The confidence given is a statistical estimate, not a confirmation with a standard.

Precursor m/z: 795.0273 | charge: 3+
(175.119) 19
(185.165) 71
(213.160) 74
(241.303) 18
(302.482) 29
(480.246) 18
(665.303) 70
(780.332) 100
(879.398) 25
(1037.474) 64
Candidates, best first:
1) IVAPDDGNGGWTYGTVDGTC[Carbamidomethyl]TAR: probable
Modified residues: carbamidomethylation on C20; Calculated mass: 2382.0546 Da; Intensity explained: 87%; Residues whose order the peaks leave open: I1-V2, A3-Y13, G14-T15, G18-A22
Annotated peaks: 780.332 -> y(7); 213.160 -> b(2); 185.165 -> a(2); 665.303 -> y(6); 1037.474 -> y(10); 879.398 -> y(8); 175.119 -> y(1)

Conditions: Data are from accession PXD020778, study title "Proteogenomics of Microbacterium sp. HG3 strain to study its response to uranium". Taxon: Microbacterium sp. Experimental condition: strain: HG3. Digestion: trypsin. The mass spectrometer was Q Exactive HF.